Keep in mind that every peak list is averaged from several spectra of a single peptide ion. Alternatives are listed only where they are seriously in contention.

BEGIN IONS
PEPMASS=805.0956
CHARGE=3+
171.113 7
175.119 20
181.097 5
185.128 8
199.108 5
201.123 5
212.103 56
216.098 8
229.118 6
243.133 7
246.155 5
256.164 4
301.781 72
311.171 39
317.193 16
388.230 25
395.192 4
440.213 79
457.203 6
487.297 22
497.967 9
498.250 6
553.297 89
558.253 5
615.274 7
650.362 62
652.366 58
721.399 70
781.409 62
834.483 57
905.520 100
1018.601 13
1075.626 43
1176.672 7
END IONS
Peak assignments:
- y1, 175.119
- y2, 246.155
- y3, 317.193
- y4, 388.230
- y5, 487.297
- y6, 650.362
- y7, 721.399
- y8, 834.483
- y9, 905.520
- y10, 1018.601
- y11, 1075.626
- y12, 1176.672
- b2, 212.103
- b3, 311.171
- b4, 440.213
- b5, 553.297
- b6, 652.366
- b7, 781.409
- GI internal, 171.113
- PT-H2O internal, 181.097
- IA internal, 185.128
- PT internal, 199.108
- VE-CO internal, 201.123
- NT internal, 216.098
- VE internal, 229.118
- EL internal, 243.133
- ALA internal, 256.164
- PTSGN internal, 457.203
- PTSGNT internal, 558.253
Peptide: (cam)-PGVELVEPTSGNTGIALAYVAAAR [very strong]
Mods: carbamidomethylation on the N-terminus | Intensity explained: 90% | Cleavages seen: 18 of 23 | Order taken from the database: P1-G2, P8-N12

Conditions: The sample originates from Escherichia coli. Note that fragmentation was by HCD.